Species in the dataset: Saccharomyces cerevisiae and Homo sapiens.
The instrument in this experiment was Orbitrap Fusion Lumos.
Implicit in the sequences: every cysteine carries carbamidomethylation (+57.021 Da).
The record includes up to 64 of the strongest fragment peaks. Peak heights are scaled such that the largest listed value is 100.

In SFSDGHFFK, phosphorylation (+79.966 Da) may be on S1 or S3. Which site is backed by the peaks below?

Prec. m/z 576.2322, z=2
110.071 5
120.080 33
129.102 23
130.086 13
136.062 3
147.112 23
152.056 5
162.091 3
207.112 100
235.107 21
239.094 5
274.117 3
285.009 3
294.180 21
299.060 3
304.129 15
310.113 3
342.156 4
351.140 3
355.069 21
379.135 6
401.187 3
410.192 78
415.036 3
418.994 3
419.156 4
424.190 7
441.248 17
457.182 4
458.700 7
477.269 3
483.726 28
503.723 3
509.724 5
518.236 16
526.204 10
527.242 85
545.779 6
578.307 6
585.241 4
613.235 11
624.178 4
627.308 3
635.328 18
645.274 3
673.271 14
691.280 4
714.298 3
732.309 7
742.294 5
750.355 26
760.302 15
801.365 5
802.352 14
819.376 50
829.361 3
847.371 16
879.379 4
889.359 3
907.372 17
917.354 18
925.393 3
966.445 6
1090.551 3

Site: S3. Peptide: SFS(+79.97)DGHFFK. The fragment evidence, b2 at 235.107 and y7 at 917.354, agrees with S3 but not with S1.

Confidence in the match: 0.99
Marked peaks:
110.071,immonium H
120.080,immonium F
129.102,y1-H2O
130.086,y1-NH3
147.112,y1
207.112,a2
235.107,b2
294.180,y2
304.129,b3-H3PO4
310.113,internal-DGH
342.156,internal-GHF
410.192,y7-H3PO4 2+
419.156,b4-H3PO4
441.248,y3
457.182,internal-DGHF
483.726,y8-H3PO4 2+
527.242,parent-H3PO4 2+
578.307,y4
613.235,b6-H3PO4
635.328,y5
750.355,y6
760.302,b7-H3PO4
819.376,y7-H3PO4
907.372,b8-H3PO4
917.354,y7
966.445,y8-H3PO4